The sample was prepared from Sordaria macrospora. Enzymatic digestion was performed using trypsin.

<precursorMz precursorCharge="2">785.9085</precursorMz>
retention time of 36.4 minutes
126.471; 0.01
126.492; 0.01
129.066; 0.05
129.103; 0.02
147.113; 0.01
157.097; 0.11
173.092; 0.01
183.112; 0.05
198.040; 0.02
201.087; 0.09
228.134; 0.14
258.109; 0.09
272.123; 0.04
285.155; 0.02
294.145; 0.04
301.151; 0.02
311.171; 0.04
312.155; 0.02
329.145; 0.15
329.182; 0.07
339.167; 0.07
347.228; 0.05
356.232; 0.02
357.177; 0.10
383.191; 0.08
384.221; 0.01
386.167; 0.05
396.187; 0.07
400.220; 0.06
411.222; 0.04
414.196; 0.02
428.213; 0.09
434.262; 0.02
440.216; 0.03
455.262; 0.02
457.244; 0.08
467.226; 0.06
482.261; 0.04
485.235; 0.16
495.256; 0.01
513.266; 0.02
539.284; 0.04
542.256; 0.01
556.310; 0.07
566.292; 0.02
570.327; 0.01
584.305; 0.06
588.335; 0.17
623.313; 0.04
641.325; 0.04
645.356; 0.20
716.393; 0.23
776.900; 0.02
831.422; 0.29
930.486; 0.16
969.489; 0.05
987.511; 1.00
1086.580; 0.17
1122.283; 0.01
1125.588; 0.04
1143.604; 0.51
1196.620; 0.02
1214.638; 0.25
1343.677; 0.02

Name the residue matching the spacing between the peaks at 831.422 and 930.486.
The peaks are 99.064 apart, matching valine (V) with residue mass 99.068.

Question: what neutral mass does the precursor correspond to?
1569.802 Da, calculated as (m/z − 1.00728) × 2.

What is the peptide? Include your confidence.
VGAEAGVGVDAGPGSSLK, 0.99

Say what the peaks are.
| m/z | ion |
|---|---|
| 147.113 | y(1) |
| 347.228 | y(3) |
| 434.262 | y(4) |
| 588.335 | y(6) |
| 645.356 | y(7) |
| 716.393 | y(8) |
| 831.422 | y(9) |
| 930.486 | y(10) |
| 987.511 | y(11) |
| 1086.580 | y(12) |
| 1143.604 | y(13) |
| 1214.638 | y(14) |
| 1343.677 | y(15) |
| 157.097 | b(2) |
| 228.134 | b(3) |
| 357.177 | b(4) |
| 428.213 | b(5) |
| 485.235 | b(6) |
| 584.305 | b(7) |
| 641.325 | b(8) |
| 570.327 | y(6)-H2O |
| 1125.588 | y(13)-H2O |
| 1196.620 | y(14)-H2O |
| 339.167 | b(4)-H2O |
| 467.226 | b(6)-H2O |
| 566.292 | b(7)-H2O |
| 623.313 | b(8)-H2O |
| 129.103 | a(2) |
| 329.182 | a(4) |
| 400.220 | a(5) |
| 457.244 | a(6) |
| 556.310 | a(7) |
| 776.900 | prec-H2O++ |
| 129.066 | internal-GA |
| 173.092 | internal-AE-CO |
| 201.087 | internal-AE |
| 258.109 | internal-GAE |
| 272.123 | internal-AEA |
| 285.155 | internal-AGVG |
| 329.145 | internal-GAEA |

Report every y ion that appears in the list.
y1, y3, y4, y6, y7, y8, y9, y10, y11, y12, y13, y14 and y15.

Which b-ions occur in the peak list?
b2, b3, b4, b5, b6, b7 and b8.

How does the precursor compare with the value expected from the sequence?
The calculated m/z equals 785.9072; accordingly, the error equals +1.7 ppm.

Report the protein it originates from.
NADP-dependent oxidoreductase domain-containing protein (SMACR_03307, A0A8S9A1J7), residues 306 to 323.